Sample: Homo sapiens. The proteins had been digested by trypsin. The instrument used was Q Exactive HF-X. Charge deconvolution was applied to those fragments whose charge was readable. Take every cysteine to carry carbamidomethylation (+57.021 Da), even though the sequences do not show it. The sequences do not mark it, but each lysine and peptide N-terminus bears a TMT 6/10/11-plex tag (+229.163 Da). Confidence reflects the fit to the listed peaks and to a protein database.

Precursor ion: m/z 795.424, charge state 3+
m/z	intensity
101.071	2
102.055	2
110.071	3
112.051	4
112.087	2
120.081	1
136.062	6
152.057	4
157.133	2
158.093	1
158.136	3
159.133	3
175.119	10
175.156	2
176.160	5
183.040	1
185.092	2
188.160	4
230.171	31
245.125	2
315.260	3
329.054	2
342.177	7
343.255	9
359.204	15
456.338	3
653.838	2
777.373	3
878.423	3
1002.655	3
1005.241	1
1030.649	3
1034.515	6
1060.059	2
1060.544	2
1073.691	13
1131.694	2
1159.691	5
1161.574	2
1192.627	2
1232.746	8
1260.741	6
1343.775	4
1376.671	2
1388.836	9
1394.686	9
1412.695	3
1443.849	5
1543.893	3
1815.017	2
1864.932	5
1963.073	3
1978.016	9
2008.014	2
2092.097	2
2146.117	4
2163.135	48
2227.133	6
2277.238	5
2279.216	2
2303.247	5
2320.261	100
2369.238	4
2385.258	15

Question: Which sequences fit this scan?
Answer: LLCGKETM[+15.9949]VTSTTEPSR, probability 99%

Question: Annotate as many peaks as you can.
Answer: 175.12 [y(1)] | 359.20 [y(3)] | 777.37 [y(7)] | 878.42 [y(8)] | 343.26 [b(1)] | 456.34 [b(2)] | 1030.65 [b(5)] | 1159.69 [b(6)] | 1260.74 [b(7)] | 158.09 [y(1)-NH3] | 245.13 [y(2)-NH3] | 342.18 [y(3)-NH3] | 1161.57 [y(11)-CH4SO] | 1864.93 [y(15)-CH4SO] | 1978.02 [y(16)-CH4SO] | 1343.78 [b(8)-CH4SO] | 1543.89 [b(10)-CH4SO] | 315.26 [a(1)] | 1002.66 [a(5)] | 1131.69 [a(6)] | 1232.75 [a(7)] | 1192.63 [parent²⁺] | 102.06 [imm E] | 112.09 [imm R-NH3] | 230.17 [cleaved tag]

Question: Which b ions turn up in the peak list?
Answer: b1, b2, b5, b6 and b7.

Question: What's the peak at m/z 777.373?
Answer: The signal at m/z 777.373 corresponds to y(7), namely the last 7 residues (STTEPSR), charge 1+.